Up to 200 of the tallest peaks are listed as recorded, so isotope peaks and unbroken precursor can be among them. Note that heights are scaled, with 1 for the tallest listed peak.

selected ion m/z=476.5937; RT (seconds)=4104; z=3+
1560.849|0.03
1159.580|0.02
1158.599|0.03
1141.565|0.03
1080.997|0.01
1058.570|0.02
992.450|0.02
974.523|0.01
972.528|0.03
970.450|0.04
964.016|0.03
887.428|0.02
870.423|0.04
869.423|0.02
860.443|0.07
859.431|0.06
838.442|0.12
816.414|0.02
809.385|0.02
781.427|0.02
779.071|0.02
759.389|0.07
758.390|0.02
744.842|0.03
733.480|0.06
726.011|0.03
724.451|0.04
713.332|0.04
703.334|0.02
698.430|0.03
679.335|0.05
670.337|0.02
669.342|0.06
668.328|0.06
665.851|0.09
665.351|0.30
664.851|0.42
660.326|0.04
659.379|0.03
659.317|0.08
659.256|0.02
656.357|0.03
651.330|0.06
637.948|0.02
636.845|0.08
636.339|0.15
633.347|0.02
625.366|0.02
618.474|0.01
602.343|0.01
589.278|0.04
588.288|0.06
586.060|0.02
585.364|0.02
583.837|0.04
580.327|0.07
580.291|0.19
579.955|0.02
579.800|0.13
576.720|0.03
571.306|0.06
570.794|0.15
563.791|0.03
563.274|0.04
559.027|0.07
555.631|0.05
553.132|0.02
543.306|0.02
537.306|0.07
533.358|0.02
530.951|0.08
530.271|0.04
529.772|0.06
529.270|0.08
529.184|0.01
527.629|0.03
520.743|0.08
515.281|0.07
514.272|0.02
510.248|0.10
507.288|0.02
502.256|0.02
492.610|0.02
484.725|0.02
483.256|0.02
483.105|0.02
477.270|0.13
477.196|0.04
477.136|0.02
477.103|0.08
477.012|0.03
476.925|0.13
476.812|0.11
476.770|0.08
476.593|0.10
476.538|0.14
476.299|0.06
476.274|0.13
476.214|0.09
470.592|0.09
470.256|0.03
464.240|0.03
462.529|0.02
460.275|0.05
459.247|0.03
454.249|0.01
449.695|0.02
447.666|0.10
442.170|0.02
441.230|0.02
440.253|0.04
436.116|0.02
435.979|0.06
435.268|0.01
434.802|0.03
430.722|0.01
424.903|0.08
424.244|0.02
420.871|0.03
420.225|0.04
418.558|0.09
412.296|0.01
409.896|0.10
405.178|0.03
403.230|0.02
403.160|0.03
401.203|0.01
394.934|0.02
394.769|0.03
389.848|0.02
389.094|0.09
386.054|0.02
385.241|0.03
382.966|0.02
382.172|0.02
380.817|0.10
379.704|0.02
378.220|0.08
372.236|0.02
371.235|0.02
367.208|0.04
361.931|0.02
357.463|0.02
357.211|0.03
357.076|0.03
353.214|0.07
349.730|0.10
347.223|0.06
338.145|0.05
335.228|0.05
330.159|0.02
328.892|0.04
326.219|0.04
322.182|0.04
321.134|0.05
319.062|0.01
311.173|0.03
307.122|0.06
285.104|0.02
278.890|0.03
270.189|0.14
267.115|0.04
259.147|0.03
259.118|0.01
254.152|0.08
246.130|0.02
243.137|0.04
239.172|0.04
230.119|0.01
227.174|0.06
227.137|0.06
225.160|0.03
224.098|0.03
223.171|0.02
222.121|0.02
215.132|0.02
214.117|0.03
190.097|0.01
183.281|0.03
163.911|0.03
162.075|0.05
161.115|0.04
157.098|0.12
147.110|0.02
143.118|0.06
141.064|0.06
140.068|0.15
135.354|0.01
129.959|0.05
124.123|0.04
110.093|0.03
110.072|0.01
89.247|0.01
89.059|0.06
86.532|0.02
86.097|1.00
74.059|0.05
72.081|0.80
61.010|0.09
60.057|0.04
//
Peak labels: y2 322.18 | y3 459.25 | y4 588.29 | y5 659.32 | y5++ 330.16 | y6 758.39 | y6++ 379.70 | y7 859.43 | y8 972.53 | y9++ 515.28 | y10 1158.60 | y10++ 579.80 | y11++ 636.34 | y12++ 664.85 | b2 157.10 | y10-NH3 1141.57 | y10-H2O++ 570.79 | parent-H2O+++ 470.59 | parent+++ 476.59 | int. AEH 338.15 | int. LTVA 385.24 | int. T[+27.9949]GLT 401.20 | imm. V 72.08 | imm. T 74.06 | imm. L/I 86.10 | imm. H 110.07 | parent+++ isotope 476.93 | y11++ isotope 636.85 | y5 isotope 660.33 | y12++ isotope 665.35 | y12++ 2nd isotope 665.85
Candidates: {"VGLT[+27.9949]GLTVAEHFR": "favoured, 75%", "VGLTGLT[+27.9949]VAEHFR": "outside chance, 5%"}
Localization is not certain.
From protein: ATP synthase subunit beta (L484_025862, W9R2H6)
Precursor neutral mass: 1426.759 Da

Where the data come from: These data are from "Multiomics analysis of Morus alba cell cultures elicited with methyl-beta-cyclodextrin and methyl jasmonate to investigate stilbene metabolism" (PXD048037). The sample material stems from Morus alba. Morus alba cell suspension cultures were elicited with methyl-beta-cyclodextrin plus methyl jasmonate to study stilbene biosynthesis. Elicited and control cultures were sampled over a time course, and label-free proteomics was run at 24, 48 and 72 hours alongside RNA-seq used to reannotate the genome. Recorded for this sample: material: suspension culture cells; extract: total protein, phenol extraction, tryptic digest. The proteins underwent trypsin digestion. The peptide ions were fragmented by CID; the mass spectrometer was 6550 iFunnel Q-TOF LC/MS.